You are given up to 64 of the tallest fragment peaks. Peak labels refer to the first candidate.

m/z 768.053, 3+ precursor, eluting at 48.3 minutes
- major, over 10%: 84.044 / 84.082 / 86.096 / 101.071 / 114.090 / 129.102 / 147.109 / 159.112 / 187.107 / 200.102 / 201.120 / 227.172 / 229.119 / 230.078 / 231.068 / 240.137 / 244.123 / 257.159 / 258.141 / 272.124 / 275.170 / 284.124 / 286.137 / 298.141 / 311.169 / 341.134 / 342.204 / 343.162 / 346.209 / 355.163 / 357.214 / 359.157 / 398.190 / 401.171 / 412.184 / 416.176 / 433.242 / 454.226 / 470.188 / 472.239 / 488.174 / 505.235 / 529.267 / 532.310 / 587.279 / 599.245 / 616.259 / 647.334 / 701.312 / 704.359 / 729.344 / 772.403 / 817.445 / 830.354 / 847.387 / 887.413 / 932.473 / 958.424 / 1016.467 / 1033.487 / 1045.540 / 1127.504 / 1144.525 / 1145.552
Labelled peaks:
- 147.109: y1
- 275.170: y2
- 346.209: y3
- 433.242: y4
- 532.310: y5
- 647.334: y6
- 704.359: y7
- 817.445: y8
- 932.473: y9
- 1045.540: y10
- 187.107: b2
- 416.176: b4
- 529.267: b5
- 772.403: b7
- 887.413: b8
- 1016.467: b9
- 1144.525: b10
- 129.102: y1-H2O
- 257.159: y2-H2O
- 258.141: y2-NH3
- 284.124: b3-NH3
- 1127.504: b10-NH3
- 159.112: a2
- 200.102: internal-AQ
- 201.120: internal-DI-CO
- 227.172: internal-IL
- 229.119: internal-DI
- 230.078: internal-ND
- 272.124: internal-GDV
- 286.137: internal-DLG
- 342.204: internal-ILD
- 343.162: internal-NDI
- 357.214: internal-DIK
- 359.157: internal-KDD
- 401.171: internal-DLGD
- 472.239: internal-DIKD
- 84.044: imm E-H2O
- 84.082: imm K-NH3
- 86.096: imm L/I
- 101.071: imm Q
First choice: SVNDIKDDEQILDLGDVSAQK
Estimated confidence: very high, 99%
Elemental formula: C96H160N26O39 | Theoretical neutral mass: 2301.1336 Da | Intensity explained: 75% | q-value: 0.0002

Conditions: Digestion of the proteins employed trypsin.